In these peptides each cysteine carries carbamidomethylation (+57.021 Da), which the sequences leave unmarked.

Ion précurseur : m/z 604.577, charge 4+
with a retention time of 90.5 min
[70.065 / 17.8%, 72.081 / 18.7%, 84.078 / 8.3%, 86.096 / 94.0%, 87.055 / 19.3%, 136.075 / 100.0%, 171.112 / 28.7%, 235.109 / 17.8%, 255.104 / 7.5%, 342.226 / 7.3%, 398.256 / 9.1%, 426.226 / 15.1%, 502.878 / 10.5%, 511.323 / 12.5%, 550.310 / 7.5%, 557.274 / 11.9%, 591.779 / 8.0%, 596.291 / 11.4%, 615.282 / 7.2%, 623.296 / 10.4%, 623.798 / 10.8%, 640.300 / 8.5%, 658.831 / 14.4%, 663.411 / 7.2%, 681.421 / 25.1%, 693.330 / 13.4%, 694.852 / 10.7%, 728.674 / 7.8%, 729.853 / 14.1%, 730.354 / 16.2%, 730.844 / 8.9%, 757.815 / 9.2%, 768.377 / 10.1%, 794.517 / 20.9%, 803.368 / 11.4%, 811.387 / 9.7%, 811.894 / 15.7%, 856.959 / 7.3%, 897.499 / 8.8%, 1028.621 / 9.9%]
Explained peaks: 426.226 [y4], 768.377 [y7 +NVE], 623.296 [y11(2+)], 658.831 [y12(2+) +A], 729.853 [y14(2+) +AA], 811.387 [y15(2+) +Y], 171.112 [b2 +IG], 511.323 [b6], 681.421 [b8 +IG], 794.517 [b9 +L], 1028.621 [b11 +YA], 557.274 [y10-H2O(2+)], 663.411 [b8-H2O], 235.109 [internal YA], 72.081 [imm V], 86.096 [imm L/I], 87.055 [imm N], 136.075 [imm Y], 623.798 [y11(2+)+i], 730.354 [y14(2+)+i], 811.894 [y15(2+)+i]
Peptide call: IGIIGGIGLYAAANSLYNVEGGHR (prob. 90%)
Formula: C108H171N31O32
Calculated monoisotopic mass: 2414.2706 Da
Backbone bonds with an ion: 10 of 23
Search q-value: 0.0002
Protein match: Prohibitin (L484_010535, W9R5K3)
Location: 22-45
Order taken from the database: I1-G2, I3-G6, I7-G8, N14-Y17, N18-E20, G21-R24

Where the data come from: The analysed material came from Morus alba. Recorded for this sample: material: suspension culture cells; extract: total protein, phenol extraction, tryptic digest; time: 72 h. Protease: trypsin. Run on 6550 iFunnel Q-TOF LC/MS, fragmented with CID.